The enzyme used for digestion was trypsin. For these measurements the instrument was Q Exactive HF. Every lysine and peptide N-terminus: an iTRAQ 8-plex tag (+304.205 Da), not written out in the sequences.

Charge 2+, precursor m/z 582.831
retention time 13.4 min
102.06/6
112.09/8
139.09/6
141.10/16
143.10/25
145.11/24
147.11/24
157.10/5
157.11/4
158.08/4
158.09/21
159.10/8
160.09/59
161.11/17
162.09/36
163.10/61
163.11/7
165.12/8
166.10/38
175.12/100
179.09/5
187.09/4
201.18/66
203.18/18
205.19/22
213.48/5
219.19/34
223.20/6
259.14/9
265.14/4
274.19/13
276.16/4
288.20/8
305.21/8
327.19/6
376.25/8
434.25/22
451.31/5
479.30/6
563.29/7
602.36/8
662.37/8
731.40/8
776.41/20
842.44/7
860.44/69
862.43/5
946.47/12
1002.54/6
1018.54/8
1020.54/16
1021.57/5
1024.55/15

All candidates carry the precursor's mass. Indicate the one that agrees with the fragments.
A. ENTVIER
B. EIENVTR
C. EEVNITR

Choose C, EEVNITR. Matched b and y ions by option: 3 for A, 4 for B and 8 for C.

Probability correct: 0.98
Labelled peaks:
* 102.06 = Imm-E
* 112.09 = Imm-R-NH3
* 157.11 = y1-H2O
* 158.09 = y1-NH3
* 175.12 = y1
* 259.14 = y2-NH3
* 276.16 = y2
* 434.25 = b1
* 563.29 = b2
* 602.36 = y5
* 662.37 = b3
* 731.40 = y6
* 776.41 = b4